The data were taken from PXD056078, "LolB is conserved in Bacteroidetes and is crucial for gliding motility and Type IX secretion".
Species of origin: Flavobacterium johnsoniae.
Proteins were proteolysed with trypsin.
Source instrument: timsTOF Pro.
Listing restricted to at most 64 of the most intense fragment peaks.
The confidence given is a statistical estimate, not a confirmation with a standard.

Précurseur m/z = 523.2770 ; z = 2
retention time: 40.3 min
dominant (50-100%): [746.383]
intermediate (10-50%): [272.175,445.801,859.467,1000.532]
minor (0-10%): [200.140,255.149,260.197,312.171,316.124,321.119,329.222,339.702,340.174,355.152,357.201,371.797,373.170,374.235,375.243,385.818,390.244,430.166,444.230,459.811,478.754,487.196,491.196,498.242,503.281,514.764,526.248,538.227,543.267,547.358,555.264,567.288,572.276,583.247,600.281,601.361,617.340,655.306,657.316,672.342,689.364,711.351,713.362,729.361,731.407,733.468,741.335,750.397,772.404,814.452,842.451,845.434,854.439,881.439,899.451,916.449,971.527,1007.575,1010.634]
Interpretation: WIGWENLK (0.99)
Mods: none; Chemical formula: C51H72N12O12; Calculated mass: 1044.5393 Da; Backbone bonds with an ion: 7 of 7; Taxon: Flavobacterium johnsoniae; Precursor neutral mass: 1044.539 Da; Residues whose order the peaks leave open: none
Assignments:
y6	746.383
y7	859.467
a2	272.175
y5	689.364
y3	374.235
y4	503.281
internal-GWEN	487.196
y6-NH3	729.361
b4	543.267
y7-NH3	842.451
y2	260.197
p-NH3^2+	514.764
b7-H2O	881.439
b7	899.451
y5-NH3	672.342